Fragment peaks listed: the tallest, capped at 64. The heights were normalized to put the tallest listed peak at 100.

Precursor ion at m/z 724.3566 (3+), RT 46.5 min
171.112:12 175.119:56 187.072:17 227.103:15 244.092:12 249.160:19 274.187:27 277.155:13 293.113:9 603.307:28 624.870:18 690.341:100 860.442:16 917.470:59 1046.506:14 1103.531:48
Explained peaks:
- 171.112: internal-LG
- 175.119: y1
- 187.072: internal-EG
- 244.092: internal-GEG
- 249.160: a2
- 274.187: y2
- 277.155: b2
- 293.113: internal-YE
- 603.307: y5
- 690.341: y6
- 860.442: y8
- 917.470: y9
- 1046.506: y10
- 1103.531: y11
Putative IDs:
1. IYETEGVYLGEGGLSAEEVR [0.90]
Elemental formula: C95H147N23O35
Calculated mass: 2170.0430 Da
Error: +2.3 ppm
Explained intensity: 93%
Backbone bonds with an ion: 9 of 19
Taxon: Caulobacter vibrioides

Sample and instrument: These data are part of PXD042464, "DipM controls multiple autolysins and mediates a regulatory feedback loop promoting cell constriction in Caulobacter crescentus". The sample derives from Caulobacter vibrioides. Recorded for this sample: strain: NA1000 derivative; material: cells; extract: anti-FLAG co-immunoprecipitation after formaldehyde crosslinking. Protease: trypsin. These are HCD spectra acquired on Q Exactive Plus.